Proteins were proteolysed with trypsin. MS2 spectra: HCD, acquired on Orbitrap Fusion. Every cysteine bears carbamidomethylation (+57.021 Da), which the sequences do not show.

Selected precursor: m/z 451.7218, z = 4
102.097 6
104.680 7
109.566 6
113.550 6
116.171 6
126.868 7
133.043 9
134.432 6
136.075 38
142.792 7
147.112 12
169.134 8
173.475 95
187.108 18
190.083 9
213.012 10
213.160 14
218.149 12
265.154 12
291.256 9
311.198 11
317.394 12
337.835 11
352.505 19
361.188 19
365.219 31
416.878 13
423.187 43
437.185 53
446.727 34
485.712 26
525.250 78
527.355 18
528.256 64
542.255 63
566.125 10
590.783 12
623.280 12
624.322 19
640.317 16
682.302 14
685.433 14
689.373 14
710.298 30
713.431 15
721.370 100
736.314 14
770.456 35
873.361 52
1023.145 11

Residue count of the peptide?
Peptide length = 15 residues.

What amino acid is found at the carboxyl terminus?
K, that is, lysine.

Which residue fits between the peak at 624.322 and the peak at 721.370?
They sit 97.048 apart, and that matches proline (P) (residue mass 97.053).

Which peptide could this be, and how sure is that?
YSAHNYHPLPVCFAK (confidence 99%)

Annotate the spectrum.
imm C(cam) at 133.043, imm Y at 136.075, y1 at 147.112, y2 at 218.149, y6^2 at 361.188, y3 at 365.219, b7^2 at 437.185, b8^2 at 485.712, y4 at 525.250, b9^2 at 542.255, b10^2 at 590.783, y5 at 624.322, b11^2 at 640.317, y6 at 721.370, b6 at 736.314, b7 at 873.361

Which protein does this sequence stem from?
Ornithine aminotransferase (car2, B6JVS7), residues 20 to 34.

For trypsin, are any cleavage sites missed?
None were missed.

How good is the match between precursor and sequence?
With a calculated m/z of 451.7213, the error comes to +1.0 ppm.